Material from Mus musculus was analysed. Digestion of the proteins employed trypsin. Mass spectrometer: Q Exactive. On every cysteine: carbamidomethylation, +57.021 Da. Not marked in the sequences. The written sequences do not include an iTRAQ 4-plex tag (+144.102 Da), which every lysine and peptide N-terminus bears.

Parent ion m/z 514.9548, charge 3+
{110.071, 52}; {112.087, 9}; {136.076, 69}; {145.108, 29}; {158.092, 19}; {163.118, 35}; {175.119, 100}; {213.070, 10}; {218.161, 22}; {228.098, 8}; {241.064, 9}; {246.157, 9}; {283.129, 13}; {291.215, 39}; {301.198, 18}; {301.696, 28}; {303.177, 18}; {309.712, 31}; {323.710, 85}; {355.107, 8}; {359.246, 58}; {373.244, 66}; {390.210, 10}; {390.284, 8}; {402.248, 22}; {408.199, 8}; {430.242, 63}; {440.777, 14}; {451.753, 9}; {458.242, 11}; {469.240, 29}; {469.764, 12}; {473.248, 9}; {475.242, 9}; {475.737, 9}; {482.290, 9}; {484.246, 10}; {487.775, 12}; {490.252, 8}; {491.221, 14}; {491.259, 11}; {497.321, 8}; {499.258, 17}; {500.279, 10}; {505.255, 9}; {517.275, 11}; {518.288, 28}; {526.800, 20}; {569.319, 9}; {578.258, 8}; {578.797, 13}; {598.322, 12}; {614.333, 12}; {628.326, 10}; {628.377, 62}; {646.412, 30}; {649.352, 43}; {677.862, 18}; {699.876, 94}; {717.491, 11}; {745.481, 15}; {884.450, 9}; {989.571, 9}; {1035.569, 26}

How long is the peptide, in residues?
Residue count: 14.

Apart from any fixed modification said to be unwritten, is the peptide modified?
No, none to report.

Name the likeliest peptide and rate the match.
TSGTPGNRPGSVIR
Match probability: 99%

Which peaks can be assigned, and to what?
y1: 175.12
y6: 628.38
y10 2+: 526.80
y13 2+: 649.35
b1: 246.16
b3: 390.21
b4: 491.26
b8 2+: 458.24
b11 2+: 578.80
b12 2+: 628.33
y1-NH3: 158.09
y9-NH3 2+: 469.76
y10-NH3: 1035.57
y10-NH3 2+: 518.29
b4-H2O: 473.25
a1: 218.16
imm. R-NH3: 112.09
intact tag: 145.11

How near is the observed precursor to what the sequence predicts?
m/z calculated: 514.9538. Resulting error: +1.9 ppm.